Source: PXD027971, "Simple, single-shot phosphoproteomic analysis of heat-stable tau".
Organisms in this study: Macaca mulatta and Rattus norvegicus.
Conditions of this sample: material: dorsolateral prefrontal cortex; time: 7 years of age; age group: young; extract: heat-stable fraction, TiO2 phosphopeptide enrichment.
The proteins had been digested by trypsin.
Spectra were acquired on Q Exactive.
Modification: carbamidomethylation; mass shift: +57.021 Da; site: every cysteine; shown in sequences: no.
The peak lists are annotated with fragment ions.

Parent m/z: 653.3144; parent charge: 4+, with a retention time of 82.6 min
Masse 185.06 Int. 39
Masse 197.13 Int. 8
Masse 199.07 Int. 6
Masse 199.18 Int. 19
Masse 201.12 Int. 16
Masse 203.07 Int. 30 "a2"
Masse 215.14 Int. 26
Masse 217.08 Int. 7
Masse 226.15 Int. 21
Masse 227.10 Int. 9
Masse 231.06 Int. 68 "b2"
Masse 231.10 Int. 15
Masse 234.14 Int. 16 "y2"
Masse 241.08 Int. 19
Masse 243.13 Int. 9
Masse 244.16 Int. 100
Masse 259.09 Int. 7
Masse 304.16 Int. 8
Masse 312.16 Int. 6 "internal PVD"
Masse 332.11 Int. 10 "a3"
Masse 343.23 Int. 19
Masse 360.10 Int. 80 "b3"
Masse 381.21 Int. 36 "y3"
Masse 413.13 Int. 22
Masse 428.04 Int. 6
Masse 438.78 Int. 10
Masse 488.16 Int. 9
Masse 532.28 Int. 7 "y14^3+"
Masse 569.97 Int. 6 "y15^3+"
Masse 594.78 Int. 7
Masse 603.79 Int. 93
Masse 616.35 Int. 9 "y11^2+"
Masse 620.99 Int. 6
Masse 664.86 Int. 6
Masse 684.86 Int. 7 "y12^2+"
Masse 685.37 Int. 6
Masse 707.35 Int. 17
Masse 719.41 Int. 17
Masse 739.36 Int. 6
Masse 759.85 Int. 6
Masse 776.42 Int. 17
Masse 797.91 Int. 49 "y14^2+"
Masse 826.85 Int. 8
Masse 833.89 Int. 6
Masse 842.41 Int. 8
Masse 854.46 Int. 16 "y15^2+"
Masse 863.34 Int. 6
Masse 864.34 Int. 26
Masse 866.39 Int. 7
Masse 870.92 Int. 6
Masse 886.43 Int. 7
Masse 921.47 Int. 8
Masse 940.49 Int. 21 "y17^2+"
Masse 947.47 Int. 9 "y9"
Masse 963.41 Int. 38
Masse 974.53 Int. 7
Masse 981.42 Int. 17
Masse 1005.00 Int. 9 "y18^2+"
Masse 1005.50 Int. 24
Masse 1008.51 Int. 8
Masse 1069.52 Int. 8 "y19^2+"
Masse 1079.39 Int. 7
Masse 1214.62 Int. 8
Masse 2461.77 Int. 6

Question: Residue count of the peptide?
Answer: Peptide length = 23 residues.

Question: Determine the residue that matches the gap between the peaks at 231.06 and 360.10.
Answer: Measured gap 129.04 versus residue mass 129.04: a match to glutamate (E).

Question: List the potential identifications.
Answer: DDEIEEGDLPEHKRPSAPVDFSK
ID confidence: 99%
Could also be: n/a

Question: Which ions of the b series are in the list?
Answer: b2 and b3.